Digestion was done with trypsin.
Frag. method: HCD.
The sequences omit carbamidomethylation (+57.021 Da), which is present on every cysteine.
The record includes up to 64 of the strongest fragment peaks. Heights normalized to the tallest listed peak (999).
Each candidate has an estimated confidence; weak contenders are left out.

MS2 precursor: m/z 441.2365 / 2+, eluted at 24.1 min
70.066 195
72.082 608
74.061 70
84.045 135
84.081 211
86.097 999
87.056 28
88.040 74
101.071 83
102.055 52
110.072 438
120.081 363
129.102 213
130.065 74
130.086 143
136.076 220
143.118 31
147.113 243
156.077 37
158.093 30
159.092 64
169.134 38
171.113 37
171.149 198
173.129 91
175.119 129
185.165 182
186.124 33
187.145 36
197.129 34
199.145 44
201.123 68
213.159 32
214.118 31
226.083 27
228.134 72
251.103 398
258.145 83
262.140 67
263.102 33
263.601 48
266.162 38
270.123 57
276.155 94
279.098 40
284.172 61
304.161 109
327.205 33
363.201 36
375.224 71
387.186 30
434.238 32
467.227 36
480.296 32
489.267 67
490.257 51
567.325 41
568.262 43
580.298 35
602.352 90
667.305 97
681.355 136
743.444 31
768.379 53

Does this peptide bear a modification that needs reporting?
No, there is none to report.

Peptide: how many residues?
The peptide has 7 residues.

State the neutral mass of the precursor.
Subtract 1.00728 from the m/z and multiply the result by 2: 880.458 Da.

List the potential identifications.
LSIYEEK (confident)

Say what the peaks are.
ion	m/z
immonium E-H2O	84.045
immonium K-NH3	84.081
immonium L/I	86.097
immonium E	102.055
y1-H2O	129.102
y1-NH3	130.086
immonium Y	136.076
y1	147.113
a2	173.129
b2	201.123
y2-H2O	258.145
y2	276.155
y3-H2O	387.186
y4	568.262
y6	768.379

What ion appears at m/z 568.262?
At m/z 568.262 the ion is y4, which denotes the last 4 residues (YEEK), charge 1+.